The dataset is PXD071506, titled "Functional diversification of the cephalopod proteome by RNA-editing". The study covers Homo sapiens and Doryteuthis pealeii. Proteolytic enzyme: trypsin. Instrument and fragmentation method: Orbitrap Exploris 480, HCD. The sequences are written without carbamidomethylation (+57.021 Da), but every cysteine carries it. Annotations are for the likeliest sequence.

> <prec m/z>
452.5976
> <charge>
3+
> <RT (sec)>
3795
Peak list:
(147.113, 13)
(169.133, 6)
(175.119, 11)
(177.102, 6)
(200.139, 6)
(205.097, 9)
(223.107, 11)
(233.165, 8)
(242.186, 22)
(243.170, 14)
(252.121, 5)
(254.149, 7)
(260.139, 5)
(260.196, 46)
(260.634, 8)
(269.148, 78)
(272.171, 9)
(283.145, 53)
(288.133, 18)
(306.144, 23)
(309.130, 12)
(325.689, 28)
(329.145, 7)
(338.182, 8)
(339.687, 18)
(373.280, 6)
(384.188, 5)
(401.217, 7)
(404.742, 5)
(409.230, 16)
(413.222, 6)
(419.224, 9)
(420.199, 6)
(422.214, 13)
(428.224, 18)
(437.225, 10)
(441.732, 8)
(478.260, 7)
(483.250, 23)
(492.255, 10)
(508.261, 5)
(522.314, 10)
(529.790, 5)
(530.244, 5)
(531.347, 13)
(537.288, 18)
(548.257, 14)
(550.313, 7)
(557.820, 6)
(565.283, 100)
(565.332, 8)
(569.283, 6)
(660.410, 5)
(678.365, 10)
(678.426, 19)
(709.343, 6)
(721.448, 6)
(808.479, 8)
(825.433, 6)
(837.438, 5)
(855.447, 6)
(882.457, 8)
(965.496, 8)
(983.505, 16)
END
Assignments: [(260.20, "y2 +KL"), (373.28, "y3 +L"), (531.35, "y5 +GT"), (550.31, "y10++"), (428.22, "b5"), (565.28, "b6 +H"), (283.15, "b6++"), (678.37, "b7 +L"), (339.69, "b7++"), (825.43, "b8 +F"), (413.22, "b8++"), (882.46, "b9 +G"), (441.73, "b9++"), (983.51, "b10 +T"), (492.26, "b10++"), (242.19, "y2-H2O"), (243.17, "y2-NH3"), (660.41, "y6-H2O"), (548.26, "b6-NH3"), (965.50, "b10-H2O"), (483.25, "b10-H2O++"), (537.29, "a6"), (177.10, "int FG-CO"), (200.14, "int AK"), (205.10, "int FG"), (288.13, "int FGT-H2O"), (306.14, "int FGT"), (309.13, "int GNH"), (422.21, "int GNHL"), (437.23, "int KGNH")]
Assignment: GAKGNHLFGTLKL
Match confidence: 99%
Modified residues: none | Elemental formula: C62H102N18O16 | Precursor mass error: -0.8 ppm | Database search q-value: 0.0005 | Measured neutral mass: 1354.771 Da